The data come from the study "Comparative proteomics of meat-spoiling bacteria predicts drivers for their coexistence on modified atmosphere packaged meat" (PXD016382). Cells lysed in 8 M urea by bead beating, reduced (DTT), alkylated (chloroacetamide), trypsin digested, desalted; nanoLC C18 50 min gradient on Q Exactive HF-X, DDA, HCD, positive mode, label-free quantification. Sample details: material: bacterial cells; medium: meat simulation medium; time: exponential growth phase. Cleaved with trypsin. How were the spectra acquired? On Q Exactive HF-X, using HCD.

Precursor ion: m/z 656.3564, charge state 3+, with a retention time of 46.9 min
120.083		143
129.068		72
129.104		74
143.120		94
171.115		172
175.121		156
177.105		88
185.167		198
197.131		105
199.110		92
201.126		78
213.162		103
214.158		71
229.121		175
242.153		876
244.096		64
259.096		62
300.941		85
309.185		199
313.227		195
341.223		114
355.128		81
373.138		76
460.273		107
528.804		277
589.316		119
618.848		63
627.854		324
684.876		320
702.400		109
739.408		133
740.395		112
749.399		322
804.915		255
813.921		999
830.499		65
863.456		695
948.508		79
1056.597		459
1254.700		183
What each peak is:
- 175.121: y1 +R
- 460.273: y3 +WV
- 589.316: y4 +E
- 702.400: y5 +I
- 830.499: y6 +K
- 1056.597: y8 +PE
- 528.804: y8++
- 1254.700: y10 +PT
- 627.854: y10++
- 684.876: y11++ +N
- 749.399: y12++ +E
- 813.921: y13++ +E
- 863.456: y14++ +V
- 948.508: y16++ +GL
- 129.068: b2 +AG
- 242.153: b3 +L
- 341.223: b4 +V
- 618.848: y10-H2O++
- 740.395: y12-H2O++
- 804.915: y13-H2O++
- 214.158: a3
- 313.227: a4
- 143.120: int GL-CO
- 171.115: int GL
- 185.167: int LV-CO
- 199.110: int PT
- 201.126: int VE-CO
- 213.162: int LV
- 229.121: int VE
- 244.096: int EN
- 259.096: int EE
- 355.128: int EEN-H2O
- 373.138: int EEN
Possible sequences:
1) AGLVEENPTPEKIEWVR: 99%
Modified residues: none
Elemental formula: C88H139N23O28
Calculated monoisotopic mass: 1966.0160 Da
Error: +15.9 ppm
Share of listed intensity explained: 90%
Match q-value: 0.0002
Protein match: Glutamate--tRNA ligase (gltX, A0AAW8RAL4)
Residues: 350-366
Protein's organism: Carnobacterium divergens
Observed mass: 1966.047 Da